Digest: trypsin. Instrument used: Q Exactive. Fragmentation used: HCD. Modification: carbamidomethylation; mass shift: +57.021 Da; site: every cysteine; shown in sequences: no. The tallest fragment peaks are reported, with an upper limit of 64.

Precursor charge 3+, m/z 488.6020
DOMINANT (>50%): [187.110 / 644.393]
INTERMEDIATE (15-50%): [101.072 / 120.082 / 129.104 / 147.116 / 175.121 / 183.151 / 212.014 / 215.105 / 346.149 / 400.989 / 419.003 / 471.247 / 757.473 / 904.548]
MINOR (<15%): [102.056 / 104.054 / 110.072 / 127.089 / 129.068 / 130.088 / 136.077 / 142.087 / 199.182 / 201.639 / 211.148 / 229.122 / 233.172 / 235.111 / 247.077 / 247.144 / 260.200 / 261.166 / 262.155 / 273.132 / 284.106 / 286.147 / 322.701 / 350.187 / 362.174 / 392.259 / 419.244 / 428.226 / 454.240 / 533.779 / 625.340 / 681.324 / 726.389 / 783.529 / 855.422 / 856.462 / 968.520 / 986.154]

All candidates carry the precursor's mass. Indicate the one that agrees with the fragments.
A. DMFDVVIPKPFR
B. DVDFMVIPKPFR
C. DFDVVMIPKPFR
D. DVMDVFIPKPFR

Selected: D, DVMDVFIPKPFR. Ion matches (b and y): 6 for A, 7 for B, 5 for C and 9 for D.

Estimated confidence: high
Matched peaks:
  175.121 y1
  419.244 y3
  644.393 y5
  322.701 y5^2+
  757.473 y6
  904.548 y7
  625.340 y10^2+
  215.105 b2
  346.149 b3
  187.110 a2
  183.151 internal IP-CO
  211.148 internal IP
  247.077 internal MD
  362.174 internal DVF
  104.054 M immonium
  120.082 F immonium